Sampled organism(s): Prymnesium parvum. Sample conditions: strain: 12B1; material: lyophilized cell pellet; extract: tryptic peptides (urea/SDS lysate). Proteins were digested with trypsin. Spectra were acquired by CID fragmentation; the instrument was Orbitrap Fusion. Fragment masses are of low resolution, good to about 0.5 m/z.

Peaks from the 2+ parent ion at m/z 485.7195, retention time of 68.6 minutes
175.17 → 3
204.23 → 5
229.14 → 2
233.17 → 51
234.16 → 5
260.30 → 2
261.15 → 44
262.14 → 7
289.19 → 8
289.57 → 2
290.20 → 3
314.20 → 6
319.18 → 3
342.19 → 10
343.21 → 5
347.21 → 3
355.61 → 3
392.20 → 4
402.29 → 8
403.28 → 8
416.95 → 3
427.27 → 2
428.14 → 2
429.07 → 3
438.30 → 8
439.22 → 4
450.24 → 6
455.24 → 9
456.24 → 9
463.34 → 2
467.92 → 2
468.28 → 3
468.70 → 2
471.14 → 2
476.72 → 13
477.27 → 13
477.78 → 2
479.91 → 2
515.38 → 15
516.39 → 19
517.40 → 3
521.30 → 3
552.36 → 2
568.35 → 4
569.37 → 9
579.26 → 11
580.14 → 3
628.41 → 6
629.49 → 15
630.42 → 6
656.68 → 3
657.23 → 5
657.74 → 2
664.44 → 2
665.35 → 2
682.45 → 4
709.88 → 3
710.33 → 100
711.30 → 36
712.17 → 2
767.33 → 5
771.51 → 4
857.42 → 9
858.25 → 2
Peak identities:
- y2 +GK, 204.23
- y3 +D, 319.18
- y4 +M, 450.24
- y5 +E, 579.26
- y6 +M, 710.33
- y7 +F, 857.42
- b2 +LF, 261.15
- b3 +M, 392.20
- b4 +E, 521.30
- b6 +MD, 767.33
- a2, 233.17
- p-H2O^2, 476.72
- y5 iso1, 580.14
- y6 iso1, 711.30
- y7 iso1, 858.25
Candidate: LFMEMDGK 99%
Mods: none | Molecular formula: C42H67N9O13S2 | Error: -5.7 ppm | Backbone bonds with an ion: 6 of 7 | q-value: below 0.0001 | Protein's organism: Prymnesium parvum | Precursor neutral mass: 969.424 Da | Residues whose order the peaks leave open: G7-K8